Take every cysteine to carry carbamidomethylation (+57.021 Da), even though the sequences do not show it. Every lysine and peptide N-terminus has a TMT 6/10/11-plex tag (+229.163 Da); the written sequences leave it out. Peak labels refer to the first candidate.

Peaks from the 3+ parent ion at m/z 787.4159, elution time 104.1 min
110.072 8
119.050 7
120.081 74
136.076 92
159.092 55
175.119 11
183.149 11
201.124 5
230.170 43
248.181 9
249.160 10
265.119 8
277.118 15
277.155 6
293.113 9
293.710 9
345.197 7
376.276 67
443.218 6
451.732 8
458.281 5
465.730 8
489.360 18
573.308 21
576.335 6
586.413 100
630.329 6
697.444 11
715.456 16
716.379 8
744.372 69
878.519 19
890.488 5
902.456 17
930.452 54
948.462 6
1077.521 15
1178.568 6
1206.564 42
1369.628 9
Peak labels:
m/z 376.276: y1 +K
m/z 489.360: y2 +I
m/z 586.413: y3 +P
m/z 293.710: y3++
m/z 715.456: y4 +E
m/z 878.519: y5 +Y
m/z 345.197: b1 +D
m/z 458.281: b2 +L
m/z 573.308: b3 +D
m/z 630.329: b4 +G
m/z 744.372: b5 +N
m/z 930.452: b6 +W
m/z 1077.521: b7 +F
m/z 1206.564: b8 +E
m/z 1369.628: b9 +Y
m/z 697.444: y4-H2O
m/z 716.379: a5
m/z 902.456: a6
m/z 1178.568: a8
m/z 249.160: YL-CO internal
m/z 265.119: EY-CO internal
m/z 277.118: FE internal
m/z 277.155: YL internal
m/z 293.113: EY internal
m/z 120.081: F immonium
m/z 136.076: Y immonium
m/z 159.092: W immonium
m/z 230.170: intact tag
Peptide: DLDGNWFEYLYEPIK
Match confidence: secure
Alternative assignments: -
PTMs: only the fixed ones
Molecular formula: C107[13C]8H164N20[15N]2O31
Theoretical neutral mass: 2359.2142 Da
Bond coverage: 14 of 14
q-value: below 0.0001
Residues whose order the peaks leave open: none

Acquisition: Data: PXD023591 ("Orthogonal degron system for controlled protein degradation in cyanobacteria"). Sample from Synechococcus elongatus PCC 7942 = FACHB-805. Recorded for this sample: strain: PCC 7942; method: TMT labelling, nanoLC-MS/MS Q Exactive HF-X, HCD DDA; mixed conditions: uninduced, 2 h induced, 4 h induced degron system (3 replicates each). The digesting enzyme was trypsin.